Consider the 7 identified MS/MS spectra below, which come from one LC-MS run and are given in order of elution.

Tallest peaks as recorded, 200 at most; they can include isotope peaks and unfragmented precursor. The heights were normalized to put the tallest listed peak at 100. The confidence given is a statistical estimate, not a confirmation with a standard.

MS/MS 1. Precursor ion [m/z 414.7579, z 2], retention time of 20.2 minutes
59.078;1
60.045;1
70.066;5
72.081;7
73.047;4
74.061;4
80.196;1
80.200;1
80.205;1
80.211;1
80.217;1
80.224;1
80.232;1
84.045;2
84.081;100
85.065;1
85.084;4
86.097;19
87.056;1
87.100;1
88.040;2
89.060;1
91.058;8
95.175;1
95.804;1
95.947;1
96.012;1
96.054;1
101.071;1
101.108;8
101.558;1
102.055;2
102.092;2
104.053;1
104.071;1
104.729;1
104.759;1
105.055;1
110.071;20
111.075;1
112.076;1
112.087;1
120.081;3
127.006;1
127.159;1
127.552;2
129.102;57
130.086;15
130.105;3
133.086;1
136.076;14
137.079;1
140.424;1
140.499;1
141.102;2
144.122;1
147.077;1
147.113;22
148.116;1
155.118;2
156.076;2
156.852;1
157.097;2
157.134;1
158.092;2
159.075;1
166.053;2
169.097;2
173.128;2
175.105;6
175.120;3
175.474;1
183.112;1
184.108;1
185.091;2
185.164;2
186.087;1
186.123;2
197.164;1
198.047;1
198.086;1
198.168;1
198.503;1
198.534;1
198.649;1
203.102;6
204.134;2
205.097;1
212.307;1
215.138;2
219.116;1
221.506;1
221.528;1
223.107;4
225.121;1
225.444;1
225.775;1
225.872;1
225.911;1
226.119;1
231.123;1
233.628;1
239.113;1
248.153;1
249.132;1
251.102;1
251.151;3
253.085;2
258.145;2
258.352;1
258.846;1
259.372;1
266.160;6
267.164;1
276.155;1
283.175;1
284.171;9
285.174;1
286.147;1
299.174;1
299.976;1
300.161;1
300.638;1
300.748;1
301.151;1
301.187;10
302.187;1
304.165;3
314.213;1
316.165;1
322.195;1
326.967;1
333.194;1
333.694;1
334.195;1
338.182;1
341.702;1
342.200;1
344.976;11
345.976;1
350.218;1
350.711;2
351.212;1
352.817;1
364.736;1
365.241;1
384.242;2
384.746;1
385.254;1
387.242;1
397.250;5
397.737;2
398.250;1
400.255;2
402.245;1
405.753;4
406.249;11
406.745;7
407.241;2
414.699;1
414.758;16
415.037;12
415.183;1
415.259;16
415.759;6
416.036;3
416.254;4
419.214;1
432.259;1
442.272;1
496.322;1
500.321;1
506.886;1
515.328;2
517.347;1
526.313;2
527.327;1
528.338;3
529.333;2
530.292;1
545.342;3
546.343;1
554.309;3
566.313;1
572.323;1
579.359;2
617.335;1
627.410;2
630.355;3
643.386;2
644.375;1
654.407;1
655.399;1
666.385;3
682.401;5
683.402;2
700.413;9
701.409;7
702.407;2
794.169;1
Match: KGFVLHK
Confidence: near certain
Mods: none; Precursor error: -0.6 ppm; Organism: Homo sapiens
Identified fragments:
72.081  immonium V
84.081  immonium K-NH3
85.084  immonium K-NH3 M+1
86.097  immonium L/I
87.100  immonium L/I M+1
101.108  a1
110.071  immonium H
111.075  immonium H M+1
120.081  immonium F
129.102  y1-H2O
130.086  y1-NH3
130.105  y1-H2O M+1
147.113  y1
148.116  y1 M+1
169.097  b2-NH3
186.123  b2
266.160  y2-H2O
267.164  y2-H2O M+1
284.171  y2
285.174  y2 M+1
304.165  internal-GFV
316.165  b3-NH3
322.195  y5^2
333.194  b3
334.195  b3 M+1
341.702  b6^2
342.200  y6-NH3^2
350.218  internal-VLH
350.711  y6^2
351.212  y6^2 M+1
397.250  y3
398.250  y3 M+1
405.753  precursor-H2O^2
414.758  precursor^2
415.259  precursor^2 M+1
415.759  precursor^2 M+2
432.259  b4
496.322  y4
517.347  a5
527.327  b5-H2O
545.342  b5
546.343  b5 M+1
643.386  y5
654.407  a6
682.401  b6
683.402  b6 M+1
700.413  y6

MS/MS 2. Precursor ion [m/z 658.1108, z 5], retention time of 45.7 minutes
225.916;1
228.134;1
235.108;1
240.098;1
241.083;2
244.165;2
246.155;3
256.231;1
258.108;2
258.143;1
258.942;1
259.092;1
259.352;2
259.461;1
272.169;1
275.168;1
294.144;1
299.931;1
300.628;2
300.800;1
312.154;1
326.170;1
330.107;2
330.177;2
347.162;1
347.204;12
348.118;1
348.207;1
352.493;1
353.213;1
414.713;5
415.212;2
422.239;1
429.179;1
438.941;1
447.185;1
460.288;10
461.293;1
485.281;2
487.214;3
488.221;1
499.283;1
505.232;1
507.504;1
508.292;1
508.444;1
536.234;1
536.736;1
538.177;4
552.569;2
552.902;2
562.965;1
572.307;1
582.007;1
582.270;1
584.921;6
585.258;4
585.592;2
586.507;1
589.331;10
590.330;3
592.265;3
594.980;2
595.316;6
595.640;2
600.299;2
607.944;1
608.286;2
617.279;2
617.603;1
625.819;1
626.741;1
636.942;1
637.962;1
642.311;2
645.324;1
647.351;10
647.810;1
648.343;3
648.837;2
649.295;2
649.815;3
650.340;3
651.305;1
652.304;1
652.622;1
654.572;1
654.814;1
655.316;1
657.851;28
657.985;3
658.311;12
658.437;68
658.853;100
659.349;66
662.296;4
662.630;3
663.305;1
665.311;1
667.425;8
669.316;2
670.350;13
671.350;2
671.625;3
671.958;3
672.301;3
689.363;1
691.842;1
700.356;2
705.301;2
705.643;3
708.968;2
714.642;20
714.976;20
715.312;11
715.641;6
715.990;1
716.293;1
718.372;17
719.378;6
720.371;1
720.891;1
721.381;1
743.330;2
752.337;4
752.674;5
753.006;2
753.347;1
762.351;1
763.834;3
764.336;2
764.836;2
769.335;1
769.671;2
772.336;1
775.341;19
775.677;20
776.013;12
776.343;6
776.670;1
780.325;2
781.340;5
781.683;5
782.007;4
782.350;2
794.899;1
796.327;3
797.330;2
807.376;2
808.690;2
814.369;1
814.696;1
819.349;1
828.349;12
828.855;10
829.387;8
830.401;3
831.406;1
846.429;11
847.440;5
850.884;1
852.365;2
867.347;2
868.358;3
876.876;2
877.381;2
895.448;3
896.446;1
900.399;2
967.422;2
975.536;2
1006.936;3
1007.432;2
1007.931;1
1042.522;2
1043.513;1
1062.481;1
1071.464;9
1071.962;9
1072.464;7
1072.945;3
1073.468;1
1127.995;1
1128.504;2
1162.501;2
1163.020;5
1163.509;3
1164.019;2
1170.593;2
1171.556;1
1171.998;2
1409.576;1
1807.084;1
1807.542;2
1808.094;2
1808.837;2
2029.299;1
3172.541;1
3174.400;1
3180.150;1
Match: SFDHSGKDTEREHEPPYEISVQEEITAR
Confidence: near certain
Mods: none; Precursor error: +0.1 ppm; Organism: Homo sapiens
Identified fragments:
228.134  internal-VQ
235.108  b2
240.098  internal-QE-H2O
241.083  internal-EE-H2O
246.155  y2
258.108  internal-QE
259.092  internal-EE
330.177  y3-NH3
347.204  y3
348.207  y3 M+1
414.713  y7-H2O^2
415.212  y7-H2O^2 M+1
429.179  b8-NH3^2
460.288  y4
461.293  y4 M+1
487.214  internal-EPPY
488.221  internal-EPPY M+1
552.569  b14^3
552.902  b14^3 M+1
572.307  y5-NH3
584.921  b15^3
585.258  b15^3 M+1
585.592  b15^3 M+2
589.331  y5
590.330  y5 M+1
600.299  internal-PPYEI
617.279  b16^3
671.625  b17^3
671.958  b17^3 M+1
700.356  y6-H2O
714.642  b18^3
714.976  b18^3 M+1
715.312  b18^3 M+2
715.641  b18^3 M+3
718.372  y6
719.378  y6 M+1
752.337  b19^3
752.674  b19^3 M+1
753.006  b19^3 M+2
763.834  b13^2
764.336  b13^2 M+1
764.836  b13^2 M+2
781.340  b20^3
814.369  b21^3
819.349  b14-H2O^2
828.349  b14^2
828.855  b14^2 M+1
846.429  y7
847.440  y7 M+1
868.358  b15-NH3^2
876.876  b15^2
877.381  b15^2 M+1
1006.936  b17^2
1007.432  b17^2 M+1
1007.931  b17^2 M+2
1071.464  b18^2
1071.962  b18^2 M+1
1072.464  b18^2 M+2
1127.995  b19^2
1128.504  b19^2 M+1
1162.501  b20-H2O^2
1163.020  b20-NH3^2

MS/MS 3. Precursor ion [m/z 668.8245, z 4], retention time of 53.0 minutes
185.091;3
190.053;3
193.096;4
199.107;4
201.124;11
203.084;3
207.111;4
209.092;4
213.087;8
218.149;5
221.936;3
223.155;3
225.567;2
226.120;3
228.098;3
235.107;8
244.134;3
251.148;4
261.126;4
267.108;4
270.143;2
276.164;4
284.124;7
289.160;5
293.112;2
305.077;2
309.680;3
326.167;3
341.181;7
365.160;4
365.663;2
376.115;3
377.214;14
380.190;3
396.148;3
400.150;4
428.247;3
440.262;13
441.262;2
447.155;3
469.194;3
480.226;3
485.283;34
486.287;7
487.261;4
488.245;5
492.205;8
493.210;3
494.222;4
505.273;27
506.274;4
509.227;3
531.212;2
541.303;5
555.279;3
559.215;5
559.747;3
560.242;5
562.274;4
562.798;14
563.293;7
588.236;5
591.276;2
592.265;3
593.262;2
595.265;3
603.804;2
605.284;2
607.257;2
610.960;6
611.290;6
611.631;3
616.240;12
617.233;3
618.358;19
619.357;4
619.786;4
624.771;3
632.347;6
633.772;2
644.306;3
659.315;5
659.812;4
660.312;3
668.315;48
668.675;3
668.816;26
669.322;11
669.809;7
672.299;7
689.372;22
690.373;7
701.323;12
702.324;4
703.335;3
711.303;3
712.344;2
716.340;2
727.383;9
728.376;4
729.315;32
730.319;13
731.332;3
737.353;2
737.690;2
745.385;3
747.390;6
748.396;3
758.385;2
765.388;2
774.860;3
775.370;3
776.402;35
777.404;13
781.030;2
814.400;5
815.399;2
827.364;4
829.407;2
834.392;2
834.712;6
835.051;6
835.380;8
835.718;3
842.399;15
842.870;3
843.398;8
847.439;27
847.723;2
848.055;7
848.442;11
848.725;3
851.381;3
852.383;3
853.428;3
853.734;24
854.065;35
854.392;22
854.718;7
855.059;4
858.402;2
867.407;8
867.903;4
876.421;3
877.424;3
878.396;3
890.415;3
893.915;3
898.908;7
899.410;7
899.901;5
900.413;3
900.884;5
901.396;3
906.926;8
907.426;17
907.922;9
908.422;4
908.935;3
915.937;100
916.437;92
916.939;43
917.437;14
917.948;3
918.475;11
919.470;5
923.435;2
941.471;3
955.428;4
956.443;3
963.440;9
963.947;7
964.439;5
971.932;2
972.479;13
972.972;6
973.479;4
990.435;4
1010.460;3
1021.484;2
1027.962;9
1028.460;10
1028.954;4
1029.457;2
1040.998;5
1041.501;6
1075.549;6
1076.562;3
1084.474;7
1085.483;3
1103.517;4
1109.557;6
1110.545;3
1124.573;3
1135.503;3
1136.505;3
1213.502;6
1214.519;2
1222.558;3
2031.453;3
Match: LGYEEHIPGQTRDWNEELQTTR
Confidence: near certain
Mods: none; Precursor error: +2.3 ppm; Organism: Homo sapiens
Identified fragments:
223.155  internal-HI-CO
244.134  y4-H2O^2
251.148  internal-HI
267.108  internal-EH
276.164  y2
293.112  internal-YE
309.680  y5^2
365.160  b6^2
365.663  b6^2 M+1
377.214  y3
380.190  internal-EHI
396.148  internal-EEH
487.261  y4-H2O
488.245  y4-NH3
505.273  y4
506.274  y4 M+1
559.215  internal-YEEH
592.265  b5
610.960  y15^3
611.290  y15^3 M+1
618.358  y5
619.357  y5 M+1
668.816  precursor^4
701.323  a6
702.324  a6 M+1
711.303  b6-H2O
729.315  b6
730.319  b6 M+1
737.353  y18^3
737.690  y18^3 M+1
747.390  y6
748.396  y6 M+1
774.860  y12^2
814.400  a7
815.399  a7 M+1
834.712  y20^3
835.051  y20^3 M+1
835.380  y20^3 M+2
835.718  y20^3 M+3
842.399  b7
843.398  b7 M+1
853.734  y21^3
854.065  y21^3 M+1
854.392  y21^3 M+2
858.402  y14-H2O^2
867.407  y14^2
867.903  y14^2 M+1
876.421  y7
877.424  y7 M+1
890.415  b15-NH3^2
898.908  b15^2
899.410  b15^2 M+1
906.926  y15-H2O^2
907.426  y15-NH3^2
907.922  y15-NH3^2 M+1
908.422  y15-NH3^2 M+2
915.937  y15^2
916.437  y15^2 M+1
916.939  y15^2 M+2
917.437  y15^2 M+3
963.440  b16^2
963.947  b16^2 M+1
972.479  y16^2
972.972  y16^2 M+1
973.479  y16^2 M+2
1027.962  b17^2
1028.460  b17^2 M+1
1028.954  b17^2 M+2
1029.457  b17^2 M+3
1040.998  y17^2
1041.501  y17^2 M+1

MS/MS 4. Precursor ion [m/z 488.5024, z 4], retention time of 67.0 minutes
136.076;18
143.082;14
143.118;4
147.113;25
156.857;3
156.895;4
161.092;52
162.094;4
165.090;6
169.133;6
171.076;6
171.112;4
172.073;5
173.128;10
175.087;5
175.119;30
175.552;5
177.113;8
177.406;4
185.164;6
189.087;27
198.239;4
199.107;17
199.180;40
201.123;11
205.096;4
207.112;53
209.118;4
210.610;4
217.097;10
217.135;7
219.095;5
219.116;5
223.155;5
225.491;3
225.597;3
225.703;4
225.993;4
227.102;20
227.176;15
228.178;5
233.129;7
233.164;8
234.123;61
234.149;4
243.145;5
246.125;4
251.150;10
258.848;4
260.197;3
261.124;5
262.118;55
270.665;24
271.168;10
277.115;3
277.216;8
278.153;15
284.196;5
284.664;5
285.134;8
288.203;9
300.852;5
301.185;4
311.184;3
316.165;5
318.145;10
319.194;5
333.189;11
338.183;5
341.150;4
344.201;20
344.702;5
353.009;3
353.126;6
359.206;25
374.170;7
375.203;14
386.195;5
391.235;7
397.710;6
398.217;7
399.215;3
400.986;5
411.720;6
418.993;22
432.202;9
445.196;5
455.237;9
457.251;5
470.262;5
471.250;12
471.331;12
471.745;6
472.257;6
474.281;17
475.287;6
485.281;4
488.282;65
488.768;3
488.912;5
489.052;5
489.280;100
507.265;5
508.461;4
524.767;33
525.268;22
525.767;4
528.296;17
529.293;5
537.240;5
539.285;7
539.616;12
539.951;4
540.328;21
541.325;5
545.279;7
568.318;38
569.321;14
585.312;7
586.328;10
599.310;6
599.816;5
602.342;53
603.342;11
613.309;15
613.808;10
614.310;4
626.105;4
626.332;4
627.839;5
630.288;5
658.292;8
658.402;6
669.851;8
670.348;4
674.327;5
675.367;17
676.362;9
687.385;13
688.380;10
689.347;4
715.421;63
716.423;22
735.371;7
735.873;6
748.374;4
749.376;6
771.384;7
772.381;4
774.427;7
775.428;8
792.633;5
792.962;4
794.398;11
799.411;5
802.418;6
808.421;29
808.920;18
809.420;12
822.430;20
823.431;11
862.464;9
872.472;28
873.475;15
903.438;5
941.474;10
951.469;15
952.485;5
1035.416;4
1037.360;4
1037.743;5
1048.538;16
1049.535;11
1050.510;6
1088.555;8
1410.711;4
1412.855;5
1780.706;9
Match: TSFPGRGSIPEFFHIMK
Confidence: near certain
Mods: none; Precursor error: -0.9 ppm; Organism: Homo sapiens
Identified fragments:
147.113  y1
161.092  a2
162.094  a2 M+1
171.076  b2-H2O
189.087  b2
261.124  y2-NH3
278.153  y2
311.184  internal-PGR
318.145  b3-H2O
338.183  y5^2
374.170  internal-PEF
391.235  y3
398.217  internal-FHI
411.720  y6^2
432.202  internal-FFH
455.237  internal-PGRGS
524.767  y8^2
525.268  y8^2 M+1
525.767  y8^2 M+2
528.296  y4
539.285  y14^3
539.616  y14^3 M+1
539.951  y14^3 M+2
568.318  internal-PGRGSI
569.321  internal-PGRGSI M+1
675.367  y5
771.384  internal-PEFFHI
772.381  internal-PEFFHI M+1
799.411  y14-H2O^2
808.421  y14^2
808.920  y14^2 M+1
809.420  y14^2 M+2
822.430  y6
823.431  y6 M+1
951.469  y7
1048.538  y8
1049.535  y8 M+1

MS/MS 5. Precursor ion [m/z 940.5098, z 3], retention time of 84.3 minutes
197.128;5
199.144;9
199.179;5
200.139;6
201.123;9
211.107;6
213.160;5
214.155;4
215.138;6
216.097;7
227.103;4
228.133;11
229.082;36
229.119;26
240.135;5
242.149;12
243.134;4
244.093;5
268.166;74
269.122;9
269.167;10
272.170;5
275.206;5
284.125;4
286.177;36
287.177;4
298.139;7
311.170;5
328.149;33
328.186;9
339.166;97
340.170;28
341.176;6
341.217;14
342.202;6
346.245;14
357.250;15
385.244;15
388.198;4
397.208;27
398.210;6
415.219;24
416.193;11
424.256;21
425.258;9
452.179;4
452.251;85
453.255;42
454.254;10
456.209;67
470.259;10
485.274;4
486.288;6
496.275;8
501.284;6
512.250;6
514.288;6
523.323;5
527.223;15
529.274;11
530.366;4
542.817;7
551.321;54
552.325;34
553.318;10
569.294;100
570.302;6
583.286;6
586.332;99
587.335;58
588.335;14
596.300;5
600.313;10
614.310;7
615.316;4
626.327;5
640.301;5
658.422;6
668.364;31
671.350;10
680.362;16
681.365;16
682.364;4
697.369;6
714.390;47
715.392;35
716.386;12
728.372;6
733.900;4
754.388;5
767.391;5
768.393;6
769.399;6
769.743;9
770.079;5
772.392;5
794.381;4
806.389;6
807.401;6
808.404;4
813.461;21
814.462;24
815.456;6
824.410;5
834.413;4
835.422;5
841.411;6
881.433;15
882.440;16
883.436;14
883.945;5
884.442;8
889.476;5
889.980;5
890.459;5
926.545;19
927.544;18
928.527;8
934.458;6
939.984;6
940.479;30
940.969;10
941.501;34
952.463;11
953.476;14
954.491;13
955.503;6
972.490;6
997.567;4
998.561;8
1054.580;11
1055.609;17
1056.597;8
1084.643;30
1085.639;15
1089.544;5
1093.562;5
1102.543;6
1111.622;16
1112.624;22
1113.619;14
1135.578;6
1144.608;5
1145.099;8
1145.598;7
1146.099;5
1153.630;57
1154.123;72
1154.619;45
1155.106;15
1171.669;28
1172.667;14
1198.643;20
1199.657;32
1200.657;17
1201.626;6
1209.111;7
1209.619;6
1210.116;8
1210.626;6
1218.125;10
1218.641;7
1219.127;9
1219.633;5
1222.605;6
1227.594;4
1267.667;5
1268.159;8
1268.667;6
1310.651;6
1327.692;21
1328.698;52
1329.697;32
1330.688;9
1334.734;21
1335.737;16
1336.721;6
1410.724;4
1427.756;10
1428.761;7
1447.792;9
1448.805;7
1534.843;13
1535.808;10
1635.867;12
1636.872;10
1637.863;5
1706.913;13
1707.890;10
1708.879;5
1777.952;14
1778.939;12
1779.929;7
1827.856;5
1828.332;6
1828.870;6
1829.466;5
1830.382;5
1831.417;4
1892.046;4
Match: VSVVEPGNFIAATSLYSPESIQAIAKK
Confidence: near certain
Mods: none; Precursor error: -1.4 ppm; Organism: Homo sapiens
Identified fragments:
268.166  b3-H2O
269.122  internal-PGN
269.167  b3-H2O M+1
275.206  y2
284.125  internal-EPG
286.177  b3
287.177  b3 M+1
328.186  internal-VVE
346.245  y3
357.250  a4
385.244  b4
415.219  internal-SVVE
416.193  internal-PGNF
486.288  a5
496.275  b5-H2O
514.288  b5
529.274  internal-PGNFI
530.366  y5
542.817  y10^2
586.332  y11^2
600.313  internal-PGNFIA
658.422  y6
668.364  b7
889.476  y17^2
889.980  y17^2 M+1
1084.643  y10
1085.639  y10 M+1
1144.608  y22-H2O^2
1145.099  y22-NH3^2
1145.598  y22-NH3^2 M+1
1146.099  y22-NH3^2 M+2
1153.630  y22^2
1154.123  y22^2 M+1
1154.619  y22^2 M+2
1171.669  y11
1172.667  y11 M+1
1218.125  y23^2
1267.667  y24^2
1268.159  y24^2 M+1
1268.667  y24^2 M+2
1328.698  b26-NH3^2
1334.734  y12
1335.737  y12 M+1
1447.792  y13
1448.805  y13 M+1
1534.843  y14
1635.867  y15
1636.872  y15 M+1
1637.863  y15 M+2
1706.913  y16
1777.952  y17

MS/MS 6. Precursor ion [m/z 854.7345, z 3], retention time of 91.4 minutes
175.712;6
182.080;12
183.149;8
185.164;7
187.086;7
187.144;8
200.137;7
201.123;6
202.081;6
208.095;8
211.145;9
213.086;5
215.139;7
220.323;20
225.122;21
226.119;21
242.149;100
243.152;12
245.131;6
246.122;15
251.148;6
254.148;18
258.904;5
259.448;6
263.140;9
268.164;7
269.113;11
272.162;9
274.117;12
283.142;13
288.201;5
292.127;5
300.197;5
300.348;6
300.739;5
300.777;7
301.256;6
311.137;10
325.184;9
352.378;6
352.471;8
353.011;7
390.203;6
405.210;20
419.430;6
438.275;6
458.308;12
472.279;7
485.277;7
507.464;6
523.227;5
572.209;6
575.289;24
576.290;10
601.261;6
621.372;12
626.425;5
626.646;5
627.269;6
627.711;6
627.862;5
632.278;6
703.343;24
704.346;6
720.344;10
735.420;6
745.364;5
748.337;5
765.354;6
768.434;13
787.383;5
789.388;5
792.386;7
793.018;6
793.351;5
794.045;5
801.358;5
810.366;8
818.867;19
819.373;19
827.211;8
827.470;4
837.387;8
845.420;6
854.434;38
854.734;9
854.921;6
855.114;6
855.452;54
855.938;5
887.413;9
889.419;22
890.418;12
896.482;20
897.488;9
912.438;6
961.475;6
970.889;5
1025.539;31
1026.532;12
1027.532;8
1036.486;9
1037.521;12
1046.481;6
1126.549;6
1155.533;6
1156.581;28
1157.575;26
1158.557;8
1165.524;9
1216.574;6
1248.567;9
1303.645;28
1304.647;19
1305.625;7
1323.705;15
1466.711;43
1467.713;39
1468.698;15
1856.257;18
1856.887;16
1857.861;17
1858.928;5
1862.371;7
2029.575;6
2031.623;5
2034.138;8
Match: SWGGYVLYPQVM(+15.99)EFWQGQTNR
Confidence: very likely
Mods: oxidation on M12; Precursor error: +0.7 ppm; Organism: Homo sapiens
Identified fragments:
246.122  a2
274.117  b2
390.203  y3
575.289  y5
576.290  y5 M+1
632.278  b6-H2O
703.343  y6
704.346  y6 M+1
745.364  b7-H2O
810.366  y13-NH3^2
818.867  y13^2
819.373  y13^2 M+1
889.419  y7
890.418  y7 M+1
1036.486  y8
1165.524  y9
1248.567  y10-CH4SO
Likely co-fragmented peptide: LQYFMEQFYGIIR/2 at m/z 854.43, with b2 242.149, y2 288.201, b3 405.210, y6 768.434, y8 1025.539, y10 1303.645

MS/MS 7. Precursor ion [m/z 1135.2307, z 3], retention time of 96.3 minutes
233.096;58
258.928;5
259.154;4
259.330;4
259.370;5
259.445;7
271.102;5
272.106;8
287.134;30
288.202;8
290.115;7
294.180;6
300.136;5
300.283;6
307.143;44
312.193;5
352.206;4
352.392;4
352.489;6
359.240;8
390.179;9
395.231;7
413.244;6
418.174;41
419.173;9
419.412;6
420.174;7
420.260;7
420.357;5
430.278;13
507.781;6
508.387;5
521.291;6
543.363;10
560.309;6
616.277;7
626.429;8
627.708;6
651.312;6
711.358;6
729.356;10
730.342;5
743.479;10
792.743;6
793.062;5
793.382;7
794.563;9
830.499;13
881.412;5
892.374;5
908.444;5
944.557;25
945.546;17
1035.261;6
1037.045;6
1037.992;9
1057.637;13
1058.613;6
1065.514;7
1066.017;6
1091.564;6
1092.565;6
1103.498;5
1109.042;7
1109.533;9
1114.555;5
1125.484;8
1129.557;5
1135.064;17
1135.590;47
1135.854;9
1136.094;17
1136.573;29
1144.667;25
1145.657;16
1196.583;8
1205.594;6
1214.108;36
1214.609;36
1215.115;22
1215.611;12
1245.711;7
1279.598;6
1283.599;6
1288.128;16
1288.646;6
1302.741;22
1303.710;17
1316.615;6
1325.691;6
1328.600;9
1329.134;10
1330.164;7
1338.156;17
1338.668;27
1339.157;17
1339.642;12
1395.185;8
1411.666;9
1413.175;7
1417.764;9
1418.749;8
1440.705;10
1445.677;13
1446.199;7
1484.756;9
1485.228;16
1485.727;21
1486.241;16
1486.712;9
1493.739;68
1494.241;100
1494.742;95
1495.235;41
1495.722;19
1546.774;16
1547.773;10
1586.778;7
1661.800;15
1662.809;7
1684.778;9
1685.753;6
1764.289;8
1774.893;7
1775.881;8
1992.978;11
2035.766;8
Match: MTGQPTITFPISHSMLDEDGTSLNSSILAALR
Confidence: near certain
Mods: none; Precursor error: -2.8 ppm; Organism: Homo sapiens
Identified fragments:
233.096  b2
272.106  b3-H2O
287.134  internal-TGQ
288.202  y2
290.115  b3
294.180  internal-PTI-H2O
312.193  internal-PTI
359.240  y3
390.179  a4
413.244  y4-NH3
418.174  b4
430.278  y4
543.363  y5
560.309  internal-PTITF
616.277  b6
711.358  b7-H2O
729.356  b7
743.479  y7
830.499  y8
944.557  y9
1057.637  y10
1065.514  y20^2
1066.017  y20^2 M+1
1109.042  y21^2
1129.557  precursor-NH3^3
1144.667  y11
1205.594  y23-NH3^2
1214.108  y23^2
1214.609  y23^2 M+1
1215.115  y23^2 M+2
1215.611  y23^2 M+3
1245.711  y12
1302.741  y13
1338.156  y25^2
1338.668  y25^2 M+1
1417.764  y14
1484.756  y28-H2O^2
1485.228  y28-NH3^2
1485.727  y28-NH3^2 M+1
1486.241  y28-NH3^2 M+2
1493.739  y28^2
1494.241  y28^2 M+1
1494.742  y28^2 M+2
1495.235  y28^2 M+3
1546.774  y15
1547.773  y15 M+1
1661.800  y16
1662.809  y16 M+1
1774.893  y17
1775.881  y17 M+1
1992.978  y19

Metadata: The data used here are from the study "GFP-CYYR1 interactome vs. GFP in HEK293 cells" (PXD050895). The origin of the sample is Homo sapiens. GFP-Trap pull-down from transfected HEK293 lysates, on-bead trypsin/LysC digestion, C18 StageTip desalting; nanoLC (50 cm C18, 91 min gradient) on Q Exactive HF-X, data-dependent top-20 HCD, label-free quantification. Sample conditions: strain: HEK293; material: cell lysate; extract: GFP-Trap affinity pull-down. enzyme=trypsin. Measured on Q Exactive HF-X (HCD).